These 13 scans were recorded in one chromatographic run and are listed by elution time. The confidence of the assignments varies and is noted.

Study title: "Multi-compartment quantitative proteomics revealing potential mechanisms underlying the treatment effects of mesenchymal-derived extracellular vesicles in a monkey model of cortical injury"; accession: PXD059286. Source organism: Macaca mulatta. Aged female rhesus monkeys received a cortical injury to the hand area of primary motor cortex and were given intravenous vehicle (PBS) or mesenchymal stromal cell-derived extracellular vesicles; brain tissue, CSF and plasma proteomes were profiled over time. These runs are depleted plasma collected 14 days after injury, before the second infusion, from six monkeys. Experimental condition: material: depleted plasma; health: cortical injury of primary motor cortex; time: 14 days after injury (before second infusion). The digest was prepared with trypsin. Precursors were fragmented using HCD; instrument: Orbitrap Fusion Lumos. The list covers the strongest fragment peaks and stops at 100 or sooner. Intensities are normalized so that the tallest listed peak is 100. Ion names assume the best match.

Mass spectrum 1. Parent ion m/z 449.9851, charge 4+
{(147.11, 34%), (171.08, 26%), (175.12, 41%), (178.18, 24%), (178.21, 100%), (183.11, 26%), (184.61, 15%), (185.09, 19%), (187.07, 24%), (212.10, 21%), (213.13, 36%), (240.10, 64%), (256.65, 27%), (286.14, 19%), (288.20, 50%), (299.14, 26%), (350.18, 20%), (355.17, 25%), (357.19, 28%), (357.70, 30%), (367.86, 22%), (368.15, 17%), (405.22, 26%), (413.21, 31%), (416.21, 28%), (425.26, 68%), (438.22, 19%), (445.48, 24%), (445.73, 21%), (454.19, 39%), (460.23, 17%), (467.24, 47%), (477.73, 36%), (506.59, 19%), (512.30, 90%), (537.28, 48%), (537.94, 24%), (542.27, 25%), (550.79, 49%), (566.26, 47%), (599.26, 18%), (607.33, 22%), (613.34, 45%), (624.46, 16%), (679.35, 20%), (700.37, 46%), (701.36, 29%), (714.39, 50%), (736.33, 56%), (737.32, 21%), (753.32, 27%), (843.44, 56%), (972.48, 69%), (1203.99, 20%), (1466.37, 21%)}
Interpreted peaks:
175.12  y1
288.20  y2
425.26  y3
213.13  y3++
512.30  y4
256.65  y4++
613.34  y5
714.39  y6
357.70  y6++
843.44  y7
972.48  y8
550.79  y9++
607.33  y10++
405.22  y10+++
700.37  y12++
467.24  y12+++
171.08  b2
299.14  b3
542.27  b10++
413.21  y7-H2O++
477.73  y8-H2O++
566.26  b6-H2O
679.35  b7-H2O
445.48  prec-H2O++++
445.73  prec-NH3++++
187.07  internal-GE
Likeliest peptide: S(-18.01)TQVGEIKEETTSHLR
Assignment confidence: 0.45
Close rivals: ST(-18.01)QVGEIKEETTSHLR 0.40
Taxon: Macaca mulatta | Measured neutral mass: 1795.911 Da

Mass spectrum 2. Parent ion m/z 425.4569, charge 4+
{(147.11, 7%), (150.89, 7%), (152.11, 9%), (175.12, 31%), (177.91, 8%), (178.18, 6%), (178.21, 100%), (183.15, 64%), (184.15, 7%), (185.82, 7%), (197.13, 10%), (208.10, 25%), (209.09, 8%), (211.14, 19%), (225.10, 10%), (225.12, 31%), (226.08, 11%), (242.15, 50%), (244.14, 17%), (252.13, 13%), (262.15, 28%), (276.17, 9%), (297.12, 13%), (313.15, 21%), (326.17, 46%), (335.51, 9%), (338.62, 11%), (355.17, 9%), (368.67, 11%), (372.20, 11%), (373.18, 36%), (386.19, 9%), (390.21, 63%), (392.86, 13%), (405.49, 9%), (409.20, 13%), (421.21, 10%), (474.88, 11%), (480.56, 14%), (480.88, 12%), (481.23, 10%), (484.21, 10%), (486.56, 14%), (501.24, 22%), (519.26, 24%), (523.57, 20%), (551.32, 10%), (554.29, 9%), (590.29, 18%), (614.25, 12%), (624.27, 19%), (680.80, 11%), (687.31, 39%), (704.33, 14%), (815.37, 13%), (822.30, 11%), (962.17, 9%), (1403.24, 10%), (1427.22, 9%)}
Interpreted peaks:
175.12  y1
262.15  y2
390.21  y3
519.26  y4
590.29  y5
704.33  y6
624.27  y10++
680.80  y11++
486.56  y12+++
242.15  b2
244.14  y2-H2O
372.20  y3-H2O
373.18  y3-NH3
501.24  y4-H2O
687.31  y6-NH3
815.37  y7-H2O
225.12  b2-NH3
183.15  internal-PL-CO
211.14  internal-PL
276.17  internal-FK
184.15  internal-PL-CO isotope
Likeliest peptide: LQPLDFKENAEQSR with an aluminium ion in place of three protons (+23.958 Da); the site is not settled
Assignment confidence: 0.90
Close rivals: nothing close
Measured neutral mass: 1697.798 Da

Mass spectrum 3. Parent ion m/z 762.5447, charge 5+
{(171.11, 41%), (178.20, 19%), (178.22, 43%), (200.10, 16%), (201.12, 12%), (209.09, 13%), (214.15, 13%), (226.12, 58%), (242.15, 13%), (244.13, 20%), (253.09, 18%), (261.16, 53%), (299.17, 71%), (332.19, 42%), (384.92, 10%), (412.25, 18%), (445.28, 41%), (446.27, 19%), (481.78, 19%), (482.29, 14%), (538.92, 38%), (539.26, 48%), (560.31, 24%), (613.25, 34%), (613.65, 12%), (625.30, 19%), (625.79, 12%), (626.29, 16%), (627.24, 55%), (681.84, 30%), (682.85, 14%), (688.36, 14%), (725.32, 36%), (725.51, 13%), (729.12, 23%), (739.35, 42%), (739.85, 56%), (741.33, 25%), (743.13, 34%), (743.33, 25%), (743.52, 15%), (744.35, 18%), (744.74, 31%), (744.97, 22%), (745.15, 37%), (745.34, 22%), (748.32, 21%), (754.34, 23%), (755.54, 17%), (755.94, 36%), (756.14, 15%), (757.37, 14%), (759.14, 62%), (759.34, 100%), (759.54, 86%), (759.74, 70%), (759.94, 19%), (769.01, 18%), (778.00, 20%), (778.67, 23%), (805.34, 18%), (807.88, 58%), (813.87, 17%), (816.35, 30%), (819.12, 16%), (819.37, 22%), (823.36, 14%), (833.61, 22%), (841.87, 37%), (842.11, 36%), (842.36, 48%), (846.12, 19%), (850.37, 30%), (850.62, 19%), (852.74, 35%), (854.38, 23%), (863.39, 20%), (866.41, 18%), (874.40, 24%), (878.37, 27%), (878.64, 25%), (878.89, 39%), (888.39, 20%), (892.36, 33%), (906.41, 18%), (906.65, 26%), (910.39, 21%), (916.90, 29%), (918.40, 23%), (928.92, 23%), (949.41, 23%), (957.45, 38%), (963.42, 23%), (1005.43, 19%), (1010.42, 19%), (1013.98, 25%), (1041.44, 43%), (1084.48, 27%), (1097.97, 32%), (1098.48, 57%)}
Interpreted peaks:
261.16  y2
332.19  y3
445.28  y4
560.31  y5
688.36  y6
963.42  y8
625.30  y11++
681.84  y12++
739.35  y13++
807.88  y14++
538.92  y14+++
852.74  y22+++
171.11  b2
299.17  b3
412.25  b4
1041.44  b17++
1097.97  b18++
778.00  b19+++
816.35  b20+++
244.13  y2-NH3
759.14  prec-NH3^5
539.26  y14+++ isotope
739.85  y13++ isotope
759.34  prec-NH3^5 isotope
759.54  prec-NH3^5 2nd isotope
759.74  prec-NH3^5 3rd isotope
1098.48  b18++ isotope
Likeliest peptide: VAQLEEQC(+57.02)QEPC(+57.02)KDTVQIHDITGKDC(+57.02)QDIANK with a calcium ion in place of two protons (+37.947 Da); the site is not settled
Assignment confidence: 0.40
Close rivals: nothing close
Measured neutral mass: 3807.687 Da

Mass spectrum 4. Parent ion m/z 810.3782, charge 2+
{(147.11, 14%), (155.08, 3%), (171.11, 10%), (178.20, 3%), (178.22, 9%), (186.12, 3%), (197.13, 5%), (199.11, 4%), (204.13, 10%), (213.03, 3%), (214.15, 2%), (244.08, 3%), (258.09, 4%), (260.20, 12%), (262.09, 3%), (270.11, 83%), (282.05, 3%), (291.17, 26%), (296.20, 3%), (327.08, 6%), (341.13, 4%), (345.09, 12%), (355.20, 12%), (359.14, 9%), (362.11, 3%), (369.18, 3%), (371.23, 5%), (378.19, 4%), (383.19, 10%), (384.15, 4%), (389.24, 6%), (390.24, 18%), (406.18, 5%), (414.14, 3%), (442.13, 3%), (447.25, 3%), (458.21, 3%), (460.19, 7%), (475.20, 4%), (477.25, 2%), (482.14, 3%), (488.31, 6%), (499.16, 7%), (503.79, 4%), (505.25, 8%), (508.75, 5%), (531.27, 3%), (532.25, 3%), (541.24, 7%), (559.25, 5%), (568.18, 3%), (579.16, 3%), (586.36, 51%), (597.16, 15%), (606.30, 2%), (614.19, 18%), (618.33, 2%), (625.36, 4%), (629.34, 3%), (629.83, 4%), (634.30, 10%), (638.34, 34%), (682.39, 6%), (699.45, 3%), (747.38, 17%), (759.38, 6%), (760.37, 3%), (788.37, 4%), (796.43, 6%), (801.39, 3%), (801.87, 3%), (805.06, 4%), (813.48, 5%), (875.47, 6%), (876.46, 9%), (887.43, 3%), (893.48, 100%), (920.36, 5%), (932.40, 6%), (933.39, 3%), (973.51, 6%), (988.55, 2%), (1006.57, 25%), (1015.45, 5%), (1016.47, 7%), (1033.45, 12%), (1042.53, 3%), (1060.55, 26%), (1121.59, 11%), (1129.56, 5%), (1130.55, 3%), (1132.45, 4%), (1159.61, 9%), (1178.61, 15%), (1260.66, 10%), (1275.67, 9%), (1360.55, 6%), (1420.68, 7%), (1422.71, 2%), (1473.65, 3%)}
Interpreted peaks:
147.11  y1
260.20  y2
389.24  y3
488.31  y4
625.36  y5
682.39  y6
796.43  y7
893.48  y8
1006.57  y9
503.79  y9++
1121.59  y10
1178.61  y11
1275.67  y12
638.34  y12++
345.09  b3
442.13  b4
499.16  b5
614.19  b6
1132.45  b11
1360.55  b13
1473.65  b14
371.23  y3-H2O
875.47  y8-H2O
876.46  y8-NH3
988.55  y9-H2O
629.83  y12-NH3++
213.03  b2-H2O
327.08  b3-H2O
482.14  b5-NH3
597.16  b6-NH3
920.36  b9-H2O
414.14  a4
801.87  prec-NH3++
155.08  internal-PG
270.11  internal-PGD
383.19  internal-PGDL
384.15  internal-NPGD
406.18  internal-PNGH
505.25  internal-PNGHV
634.30  internal-PNGHVE
Likeliest peptide: C(+39.99)SNPGDLPNGHVEIK
Assignment confidence: 0.75
Close rivals: nothing close
Measured neutral mass: 1618.742 Da

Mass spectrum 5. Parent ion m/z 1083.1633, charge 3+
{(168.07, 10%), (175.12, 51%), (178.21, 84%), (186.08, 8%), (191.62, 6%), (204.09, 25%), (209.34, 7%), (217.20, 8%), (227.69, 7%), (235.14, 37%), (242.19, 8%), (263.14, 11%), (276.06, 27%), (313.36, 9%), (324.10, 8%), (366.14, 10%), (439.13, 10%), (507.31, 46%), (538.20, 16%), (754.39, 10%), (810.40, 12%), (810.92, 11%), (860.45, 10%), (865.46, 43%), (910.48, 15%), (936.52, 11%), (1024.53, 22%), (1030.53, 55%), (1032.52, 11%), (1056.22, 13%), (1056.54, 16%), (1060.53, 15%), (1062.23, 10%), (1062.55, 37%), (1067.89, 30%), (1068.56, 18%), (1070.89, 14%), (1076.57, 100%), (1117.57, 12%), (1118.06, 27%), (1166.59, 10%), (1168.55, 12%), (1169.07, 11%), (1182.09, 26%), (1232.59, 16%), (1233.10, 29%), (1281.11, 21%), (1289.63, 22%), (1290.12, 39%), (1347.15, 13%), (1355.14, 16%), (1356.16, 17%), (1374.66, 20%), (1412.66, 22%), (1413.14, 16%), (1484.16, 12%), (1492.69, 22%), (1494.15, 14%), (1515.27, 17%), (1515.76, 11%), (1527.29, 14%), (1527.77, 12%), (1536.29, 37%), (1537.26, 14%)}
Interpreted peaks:
507.31  y4
865.46  y8
910.48  y16++
1060.53  y19++
1117.57  y20++
1182.09  y21++
1232.59  y22++
1289.63  y23++
1355.14  y24++
1412.66  y25++
1492.69  y26++
263.14  b2
538.20  b4
1281.11  y23-NH3++
1484.16  y26-NH3++
235.14  a2
439.13  internal-YC(+57.02)D
1233.10  y22++ isotope
1290.12  y23++ isotope
Likeliest peptide: VYC(+57.02)DMNTENGGWTVIQNRQDGSVDFGRK picked at isotope +1
Assignment confidence: 0.90
Close rivals: nothing close
Backbone bonds with an ion: 11 of 27 | Measured neutral mass: 3246.468 Da (M+1 peak)

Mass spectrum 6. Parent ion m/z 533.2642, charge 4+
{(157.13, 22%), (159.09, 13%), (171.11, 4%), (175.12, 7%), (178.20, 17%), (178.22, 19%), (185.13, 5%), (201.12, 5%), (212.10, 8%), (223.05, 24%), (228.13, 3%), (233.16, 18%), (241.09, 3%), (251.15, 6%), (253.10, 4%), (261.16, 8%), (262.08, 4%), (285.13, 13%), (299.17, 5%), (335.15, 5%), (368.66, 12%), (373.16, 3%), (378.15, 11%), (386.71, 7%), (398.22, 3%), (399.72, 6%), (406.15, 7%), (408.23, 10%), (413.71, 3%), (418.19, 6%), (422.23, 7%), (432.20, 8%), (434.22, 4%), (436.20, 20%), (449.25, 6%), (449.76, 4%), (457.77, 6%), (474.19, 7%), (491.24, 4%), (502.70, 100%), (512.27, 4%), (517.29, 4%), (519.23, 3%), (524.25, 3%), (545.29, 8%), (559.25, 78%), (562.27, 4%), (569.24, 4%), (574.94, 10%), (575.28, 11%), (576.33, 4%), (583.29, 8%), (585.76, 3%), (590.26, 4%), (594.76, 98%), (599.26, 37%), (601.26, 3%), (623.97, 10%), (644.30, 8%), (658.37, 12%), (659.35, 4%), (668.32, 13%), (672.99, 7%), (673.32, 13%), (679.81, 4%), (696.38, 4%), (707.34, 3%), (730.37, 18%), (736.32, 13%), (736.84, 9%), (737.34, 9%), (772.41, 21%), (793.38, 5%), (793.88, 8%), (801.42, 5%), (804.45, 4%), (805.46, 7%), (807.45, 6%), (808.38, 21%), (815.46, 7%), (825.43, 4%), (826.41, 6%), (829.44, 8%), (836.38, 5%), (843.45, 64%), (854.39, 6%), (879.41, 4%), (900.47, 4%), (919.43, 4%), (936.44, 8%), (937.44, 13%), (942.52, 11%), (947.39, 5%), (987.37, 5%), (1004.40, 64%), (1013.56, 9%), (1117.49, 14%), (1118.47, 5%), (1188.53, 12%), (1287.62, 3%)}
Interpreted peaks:
175.12  y1
335.15  y2
436.20  y3
599.26  y4
736.32  y5
368.66  y5++
947.39  y8
474.19  y8++
1004.40  y9
502.70  y9++
1117.49  y10
559.25  y10++
373.16  y10+++
1188.53  y11
594.76  y11++
644.30  y12++
679.81  y13++
736.84  y14++
793.38  y15++
574.94  y16+++
623.97  y17+++
672.99  y18+++
261.16  b2
408.23  b3
545.29  b4
658.37  b5
772.41  b6
386.71  b6++
843.45  b7
422.23  b7++
942.52  b8
1013.56  b9
418.19  y3-H2O
987.37  y9-NH3
585.76  y11-H2O++
826.41  b7-NH3
413.71  b7-NH3++
233.16  a2
517.29  a4
815.46  a7
157.13  internal-AL-CO
171.11  internal-AV
185.13  internal-AL
228.13  internal-LN
251.15  internal-HL
262.08  internal-TC(+57.02)
285.13  internal-FH
299.17  internal-LNA
432.20  internal-FFH
575.28  y16+++ isotope
673.32  y18+++ isotope
737.34  y14++ isotope
793.88  y15++ isotope
Likeliest peptide: IFFHLNAVALGD(-18.01)GGHYTC(+57.02)R
Assignment confidence: 0.85
Close rivals: nothing close
Backbone bonds with an ion: 16 of 18 | Taxon: Macaca mulatta | Measured neutral mass: 2129.028 Da

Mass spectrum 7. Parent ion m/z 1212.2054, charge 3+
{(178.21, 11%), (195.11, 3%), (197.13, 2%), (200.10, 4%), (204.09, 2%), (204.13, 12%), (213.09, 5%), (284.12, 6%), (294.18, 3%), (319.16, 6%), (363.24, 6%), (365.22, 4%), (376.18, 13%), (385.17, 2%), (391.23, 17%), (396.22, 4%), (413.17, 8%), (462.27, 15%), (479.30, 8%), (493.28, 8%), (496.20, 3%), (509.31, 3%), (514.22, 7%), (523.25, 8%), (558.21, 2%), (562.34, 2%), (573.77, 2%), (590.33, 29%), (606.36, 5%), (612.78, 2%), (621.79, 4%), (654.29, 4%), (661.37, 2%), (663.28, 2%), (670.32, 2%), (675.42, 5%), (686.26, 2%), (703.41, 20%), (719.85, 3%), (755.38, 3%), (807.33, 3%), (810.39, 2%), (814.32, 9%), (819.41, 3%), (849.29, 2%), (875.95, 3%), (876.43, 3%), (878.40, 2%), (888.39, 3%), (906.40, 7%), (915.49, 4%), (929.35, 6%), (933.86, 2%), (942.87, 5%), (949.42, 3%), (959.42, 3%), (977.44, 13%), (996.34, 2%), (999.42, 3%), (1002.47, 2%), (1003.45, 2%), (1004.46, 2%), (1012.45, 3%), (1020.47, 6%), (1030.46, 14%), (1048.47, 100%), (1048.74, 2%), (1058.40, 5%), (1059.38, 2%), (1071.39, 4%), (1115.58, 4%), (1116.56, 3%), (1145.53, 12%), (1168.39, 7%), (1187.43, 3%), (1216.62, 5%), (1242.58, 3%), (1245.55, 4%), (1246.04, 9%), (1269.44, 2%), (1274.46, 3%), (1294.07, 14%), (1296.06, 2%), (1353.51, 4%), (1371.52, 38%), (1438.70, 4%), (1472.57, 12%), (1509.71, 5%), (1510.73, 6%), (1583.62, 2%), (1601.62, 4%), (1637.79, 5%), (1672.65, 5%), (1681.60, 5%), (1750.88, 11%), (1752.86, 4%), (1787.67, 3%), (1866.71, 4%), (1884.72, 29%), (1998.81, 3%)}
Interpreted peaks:
204.13  y2
319.16  y3
376.18  y4
523.25  y5
654.29  y6
814.32  y7
929.35  y8
1058.40  y9
1187.43  y10
1274.46  y11
1371.52  y12
686.26  y12++
1472.57  y13
1601.62  y14
1672.65  y15
1787.67  y16
1884.72  y17
942.87  y17++
999.42  y18++
1245.55  y23++
1294.07  y24++
663.28  b6
807.33  b8
906.40  b9
977.44  b10
1048.47  b11
1145.53  b12
1242.58  b13
621.79  b13++
670.32  b14++
1438.70  b15
719.85  b15++
1509.71  b16
755.38  b16++
1637.79  b17
819.41  b17++
1750.88  b18
875.95  b18++
1353.51  y12-H2O
1583.62  y14-H2O
1866.71  y17-H2O
933.86  y17-H2O++
888.39  b9-H2O
959.42  b10-H2O
1030.46  b11-H2O
612.78  b13-H2O++
810.39  b17-H2O++
1020.47  a11
195.11  internal-PP
197.13  internal-PV
200.10  internal-AQ
213.09  internal-PD
284.12  internal-PDA
294.18  internal-PPV
365.22  internal-PPVA
391.23  internal-PPPV
396.22  internal-PVAQ
413.17  internal-PDAE
462.27  internal-PPPVA
493.28  internal-PPVAQ
509.31  internal-PVAQL
514.22  internal-PDAET
558.21  internal-PSEED
590.33  internal-PPPVAQ
606.36  internal-PPVAQL
1246.04  y23++ isotope
Likeliest peptide: KC(+57.02)SGTEGSVAAPPPVAQLPDAETPSEEDC(+57.02)MFGN(+0.98)GK
Assignment confidence: 0.99
Close rivals: nothing close
Backbone bonds with an ion: 27 of 34 | Taxon: Macaca mulatta | Measured neutral mass: 3633.594 Da

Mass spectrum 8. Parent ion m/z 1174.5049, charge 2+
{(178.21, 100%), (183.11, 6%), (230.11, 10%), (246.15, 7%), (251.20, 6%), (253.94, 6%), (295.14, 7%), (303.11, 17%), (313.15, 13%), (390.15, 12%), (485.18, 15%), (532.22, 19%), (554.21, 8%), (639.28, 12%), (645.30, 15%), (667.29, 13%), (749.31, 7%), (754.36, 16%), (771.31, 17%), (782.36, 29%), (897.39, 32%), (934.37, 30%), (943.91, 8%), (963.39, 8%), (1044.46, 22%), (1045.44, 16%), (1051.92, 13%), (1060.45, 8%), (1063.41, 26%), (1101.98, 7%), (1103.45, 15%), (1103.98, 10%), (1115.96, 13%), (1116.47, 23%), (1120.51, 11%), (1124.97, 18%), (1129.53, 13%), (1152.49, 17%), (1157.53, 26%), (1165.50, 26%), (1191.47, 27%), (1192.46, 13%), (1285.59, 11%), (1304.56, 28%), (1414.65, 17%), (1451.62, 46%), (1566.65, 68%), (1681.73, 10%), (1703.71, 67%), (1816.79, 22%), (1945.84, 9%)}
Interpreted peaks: none
Likeliest peptide: unassigned
Measured neutral mass: 2346.995 Da

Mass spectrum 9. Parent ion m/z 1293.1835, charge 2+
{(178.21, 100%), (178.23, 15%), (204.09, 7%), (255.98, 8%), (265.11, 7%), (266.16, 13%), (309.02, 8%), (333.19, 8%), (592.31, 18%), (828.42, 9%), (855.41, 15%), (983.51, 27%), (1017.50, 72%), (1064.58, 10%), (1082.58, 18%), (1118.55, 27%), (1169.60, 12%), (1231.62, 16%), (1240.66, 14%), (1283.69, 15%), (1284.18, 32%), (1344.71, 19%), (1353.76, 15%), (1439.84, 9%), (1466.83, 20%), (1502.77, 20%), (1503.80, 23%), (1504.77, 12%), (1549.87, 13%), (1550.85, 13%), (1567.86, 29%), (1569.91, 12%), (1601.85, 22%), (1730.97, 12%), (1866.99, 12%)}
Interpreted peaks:
333.19  y2
592.31  y5
1017.50  y9
1118.55  y10
1231.62  y11
1344.71  y12
1502.77  y14
1601.85  y15
1866.99  y17
855.41  b8
983.51  b9
1082.58  b10
1169.60  b11
1240.66  b12
1353.76  b13
1466.83  b14
1567.86  b15
1064.58  b10-H2O
1549.87  b15-H2O
1550.85  b15-NH3
1283.69  prec-H2O++
1284.18  prec-NH3++
266.16  internal-HK
Likeliest peptide: SISTSLEHKVSALLTPAEQTGTWK picked at isotope +1
Assignment confidence: 0.90
Close rivals: nothing close
Backbone bonds with an ion: 11 of 23 | Measured neutral mass: 2584.352 Da (M+1 peak)

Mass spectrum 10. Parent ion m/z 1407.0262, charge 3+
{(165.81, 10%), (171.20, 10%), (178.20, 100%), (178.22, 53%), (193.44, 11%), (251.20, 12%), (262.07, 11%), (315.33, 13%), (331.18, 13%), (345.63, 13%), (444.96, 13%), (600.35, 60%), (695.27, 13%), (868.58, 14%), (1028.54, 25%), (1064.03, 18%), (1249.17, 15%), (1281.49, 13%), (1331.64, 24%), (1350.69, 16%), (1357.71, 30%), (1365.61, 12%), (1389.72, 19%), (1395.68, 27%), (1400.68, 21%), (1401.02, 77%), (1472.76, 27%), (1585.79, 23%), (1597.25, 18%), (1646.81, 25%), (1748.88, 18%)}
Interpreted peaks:
600.35  y5
1028.54  y9
1357.71  y12
1585.79  y14
1748.88  y15
1064.03  y18++
1249.17  y21++
1400.68  prec-H2O+++
1401.02  prec-NH3+++
Likeliest peptide: QVKDNENVVNEYSSDLEKHQLYIDETVNSNIPTNLR picked at isotope +1
Assignment confidence: 0.55
Close rivals: nothing close
Measured neutral mass: 4218.057 Da (M+1 peak)

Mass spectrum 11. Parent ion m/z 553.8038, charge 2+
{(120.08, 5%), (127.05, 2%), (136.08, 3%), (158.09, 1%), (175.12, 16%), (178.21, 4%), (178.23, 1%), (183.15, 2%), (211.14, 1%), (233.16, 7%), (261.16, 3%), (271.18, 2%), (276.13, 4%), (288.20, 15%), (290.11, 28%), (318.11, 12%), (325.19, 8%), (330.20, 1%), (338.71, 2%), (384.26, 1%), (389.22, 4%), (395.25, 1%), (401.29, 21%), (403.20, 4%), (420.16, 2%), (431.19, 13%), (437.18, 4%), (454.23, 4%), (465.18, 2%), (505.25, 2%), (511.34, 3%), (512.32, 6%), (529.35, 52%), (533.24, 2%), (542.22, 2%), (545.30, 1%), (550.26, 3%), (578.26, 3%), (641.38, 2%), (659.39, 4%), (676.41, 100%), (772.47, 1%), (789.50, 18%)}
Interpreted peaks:
175.12  y1
288.20  y2
401.29  y3
529.35  y4
676.41  y5
338.71  y5++
789.50  y6
395.25  y6++
318.11  b3
431.19  b4
578.26  b5
158.09  y1-NH3
271.18  y2-NH3
384.26  y3-NH3
511.34  y4-H2O
512.32  y4-NH3
659.39  y5-NH3
330.20  y5-NH3++
772.47  y6-NH3
127.05  a2
290.11  a3
403.20  a4
550.26  a5
233.16  internal-LF-CO
261.16  internal-LF
276.13  internal-FQ
389.22  internal-LFQ
120.08  immonium F
136.08  immonium Y
Likeliest peptide: D(-18.01)GYLFQLLR
Assignment confidence: 0.85
Close rivals: nothing close
Backbone bonds with an ion: 6 of 8 | Measured neutral mass: 1105.593 Da

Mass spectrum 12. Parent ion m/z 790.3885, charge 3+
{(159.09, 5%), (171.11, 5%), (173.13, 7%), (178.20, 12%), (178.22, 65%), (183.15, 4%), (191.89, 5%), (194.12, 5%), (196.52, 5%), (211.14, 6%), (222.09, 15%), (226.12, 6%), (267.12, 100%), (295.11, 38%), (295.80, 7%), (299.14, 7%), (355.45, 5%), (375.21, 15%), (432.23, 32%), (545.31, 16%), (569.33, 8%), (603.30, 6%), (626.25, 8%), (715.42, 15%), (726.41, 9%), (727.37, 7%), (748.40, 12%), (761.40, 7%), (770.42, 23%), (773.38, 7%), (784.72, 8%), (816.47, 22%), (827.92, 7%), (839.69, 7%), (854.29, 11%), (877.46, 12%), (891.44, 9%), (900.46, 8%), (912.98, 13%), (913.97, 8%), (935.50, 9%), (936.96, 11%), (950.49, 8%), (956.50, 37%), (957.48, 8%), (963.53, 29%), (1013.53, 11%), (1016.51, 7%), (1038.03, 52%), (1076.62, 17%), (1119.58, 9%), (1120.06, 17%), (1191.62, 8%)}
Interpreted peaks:
375.21  y3
432.23  y4
545.31  y5
715.42  y7
816.47  y8
963.53  y9
1076.62  y10
770.42  y14++
827.92  y15++
877.46  y16++
912.98  y17++
956.50  y18++
1038.03  y19++
1119.58  y20++
295.11  b2
761.40  y14-H2O++
267.12  a2
784.72  prec-NH3+++
171.11  internal-AV
Likeliest peptide: MYYSAVDPTKDIFTGLIGPMK, carrying a sodium ion in place of a proton (+21.982 Da) at an undetermined site
Assignment confidence: 0.90
Close rivals: nothing close
Measured neutral mass: 2368.144 Da

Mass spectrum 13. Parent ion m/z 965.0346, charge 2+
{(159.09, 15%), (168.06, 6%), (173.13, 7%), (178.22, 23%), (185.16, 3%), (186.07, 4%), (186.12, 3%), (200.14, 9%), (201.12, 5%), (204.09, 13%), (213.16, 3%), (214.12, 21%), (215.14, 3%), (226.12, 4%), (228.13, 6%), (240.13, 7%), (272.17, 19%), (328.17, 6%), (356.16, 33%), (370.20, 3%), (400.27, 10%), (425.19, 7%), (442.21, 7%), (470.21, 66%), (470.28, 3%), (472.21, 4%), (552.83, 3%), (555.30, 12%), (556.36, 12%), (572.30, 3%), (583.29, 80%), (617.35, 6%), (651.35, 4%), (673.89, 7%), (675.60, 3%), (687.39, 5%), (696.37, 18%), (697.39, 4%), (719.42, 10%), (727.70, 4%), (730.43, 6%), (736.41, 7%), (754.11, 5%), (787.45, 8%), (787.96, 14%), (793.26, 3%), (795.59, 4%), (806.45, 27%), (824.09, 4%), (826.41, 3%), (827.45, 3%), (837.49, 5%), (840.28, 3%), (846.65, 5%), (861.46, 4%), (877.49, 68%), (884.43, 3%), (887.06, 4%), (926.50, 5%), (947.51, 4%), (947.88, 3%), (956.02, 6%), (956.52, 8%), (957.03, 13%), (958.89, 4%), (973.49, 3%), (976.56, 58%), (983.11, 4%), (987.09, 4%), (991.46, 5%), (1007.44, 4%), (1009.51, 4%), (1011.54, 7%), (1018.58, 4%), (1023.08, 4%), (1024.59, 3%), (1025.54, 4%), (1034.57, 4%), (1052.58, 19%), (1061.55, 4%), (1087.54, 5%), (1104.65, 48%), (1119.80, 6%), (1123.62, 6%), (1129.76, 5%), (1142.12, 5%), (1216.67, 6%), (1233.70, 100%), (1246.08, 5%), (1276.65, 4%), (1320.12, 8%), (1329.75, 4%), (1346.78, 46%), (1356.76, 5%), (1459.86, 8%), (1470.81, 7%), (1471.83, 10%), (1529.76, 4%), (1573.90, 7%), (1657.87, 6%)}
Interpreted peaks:
272.17  y2
400.27  y3
556.36  y5
719.42  y6
806.45  y7
877.49  y8
976.56  y9
1104.65  y10
552.83  y10++
1233.70  y11
617.35  y11++
1346.78  y12
673.89  y12++
1459.86  y13
730.43  y13++
1573.90  y14
787.45  y14++
356.16  b3
470.21  b4
583.29  b5
696.37  b6
1052.58  b9
1123.62  b10
1216.67  y11-NH3
1329.75  y12-NH3
1034.57  b9-H2O
328.17  a3
442.21  a4
555.30  a5
1024.59  a9
956.02  prec-H2O++
956.52  prec-NH3++
185.16  internal-LV-CO
186.12  internal-VN-CO
200.14  internal-NL-CO
213.16  internal-LV
214.12  internal-VN
228.13  internal-NL
787.96  y14++ isotope
957.03  prec-NH3++ isotope
Likeliest peptide: C(+39.99)LVNLIEKVASYGVKPR
Assignment confidence: 0.70
Close rivals: nothing close
Measured neutral mass: 1928.055 Da